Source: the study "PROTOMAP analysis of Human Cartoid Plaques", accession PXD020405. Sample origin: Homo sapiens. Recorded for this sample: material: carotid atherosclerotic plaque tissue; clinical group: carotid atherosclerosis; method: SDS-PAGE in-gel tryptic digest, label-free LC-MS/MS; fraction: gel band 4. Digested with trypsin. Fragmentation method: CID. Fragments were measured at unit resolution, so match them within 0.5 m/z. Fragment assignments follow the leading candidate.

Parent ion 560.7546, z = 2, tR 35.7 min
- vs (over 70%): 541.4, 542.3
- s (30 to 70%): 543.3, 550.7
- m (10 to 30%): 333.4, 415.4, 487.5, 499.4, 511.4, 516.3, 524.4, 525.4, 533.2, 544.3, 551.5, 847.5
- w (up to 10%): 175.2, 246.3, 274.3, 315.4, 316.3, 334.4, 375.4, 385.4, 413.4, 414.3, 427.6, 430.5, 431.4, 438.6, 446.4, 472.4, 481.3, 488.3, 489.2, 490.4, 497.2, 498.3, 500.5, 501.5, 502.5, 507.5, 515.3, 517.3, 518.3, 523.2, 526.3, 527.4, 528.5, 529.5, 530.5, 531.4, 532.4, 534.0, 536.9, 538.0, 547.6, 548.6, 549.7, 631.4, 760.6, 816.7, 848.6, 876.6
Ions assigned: 175.2 = y1, 631.4 = y5, 760.6 = y6, 847.5 = y7, 511.4 = y8^2, 274.3 = b2, 385.4 = y3-H2O, 415.4 = y7-H2O^2, 472.4 = b4-H2O, 246.3 = a2, 333.4 = a3, 848.6 = y7+i
Interpretation: VC[Propionamide]SELDNNR - 0.90
Calculated monoisotopic mass: 1119.4979 Da
Precursor mass error: -2.9 ppm
Explained intensity: 15%
Cleavages seen: 5 of 8
From protein: Epidermal growth factor receptor substrate 15 (EPS15, P42566)
Protein positions: 585-593
Protein's organism: Homo sapiens
Neutral mass: 1119.495 Da
Order not shown by the fragments: L5-N8